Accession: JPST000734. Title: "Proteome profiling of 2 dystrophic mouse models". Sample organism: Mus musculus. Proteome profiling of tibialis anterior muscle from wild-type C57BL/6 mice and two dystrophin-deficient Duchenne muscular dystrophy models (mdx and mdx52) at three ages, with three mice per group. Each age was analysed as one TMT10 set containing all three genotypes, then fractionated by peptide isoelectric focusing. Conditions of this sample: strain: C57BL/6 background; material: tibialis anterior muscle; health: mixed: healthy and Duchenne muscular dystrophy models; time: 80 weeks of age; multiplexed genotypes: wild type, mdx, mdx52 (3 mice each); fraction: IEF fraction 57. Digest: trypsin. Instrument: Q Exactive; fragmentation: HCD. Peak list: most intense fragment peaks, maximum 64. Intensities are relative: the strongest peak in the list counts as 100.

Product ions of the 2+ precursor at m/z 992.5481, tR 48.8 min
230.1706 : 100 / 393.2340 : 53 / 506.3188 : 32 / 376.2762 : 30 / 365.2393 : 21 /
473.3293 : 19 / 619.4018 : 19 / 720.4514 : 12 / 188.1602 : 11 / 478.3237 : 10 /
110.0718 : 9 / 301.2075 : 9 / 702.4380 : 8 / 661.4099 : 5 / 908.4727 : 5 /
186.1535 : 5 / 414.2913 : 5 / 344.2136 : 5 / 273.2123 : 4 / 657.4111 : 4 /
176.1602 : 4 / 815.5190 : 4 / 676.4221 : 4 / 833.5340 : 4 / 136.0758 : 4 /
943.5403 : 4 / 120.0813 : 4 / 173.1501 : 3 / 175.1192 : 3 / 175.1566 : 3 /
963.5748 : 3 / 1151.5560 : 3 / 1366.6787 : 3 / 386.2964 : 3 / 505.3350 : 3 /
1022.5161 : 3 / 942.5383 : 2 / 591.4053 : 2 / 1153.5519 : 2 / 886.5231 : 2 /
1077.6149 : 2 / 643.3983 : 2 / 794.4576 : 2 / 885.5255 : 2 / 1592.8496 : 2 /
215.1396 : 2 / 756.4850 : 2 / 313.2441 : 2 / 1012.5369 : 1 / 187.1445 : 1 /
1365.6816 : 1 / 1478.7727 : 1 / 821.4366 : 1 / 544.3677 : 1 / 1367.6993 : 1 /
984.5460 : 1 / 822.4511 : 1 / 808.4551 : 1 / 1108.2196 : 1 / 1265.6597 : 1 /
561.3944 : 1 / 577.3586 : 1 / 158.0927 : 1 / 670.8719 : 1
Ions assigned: 376.2762 = y(1), 661.4099 = y(3), 821.4366 = y(4), 908.4727 = y(5), 1022.5161 = y(6), 1151.5560 = y(7), 1365.6816 = y(9), 1478.7727 = y(10), 393.2340 = b(1), 506.3188 = b(2), 619.4018 = b(3), 720.4514 = b(4), 833.5340 = b(5), 643.3983 = y(3)-H2O, 702.4380 = b(4)-H2O, 815.5190 = b(5)-H2O, 365.2393 = a(1), 478.3237 = a(2), 591.4053 = a(3), 187.1445 = int LT-CO, 215.1396 = int LT, 136.0758 = imm. Y, 230.1706 = tag ion
Match: [TMT6plex]-YILTLENSC[Carbamidomethyl]GK[Succinyl]K[TMT6plex]
Certainty: high, 90%
Modifications: a TMT 6/10/11-plex tag on the N-terminus, carbamidomethylation on C9, succinylation on K11 and a TMT 6/10/11-plex tag on K12 | Precursor mass error: +3.2 ppm | Explained intensity: 70%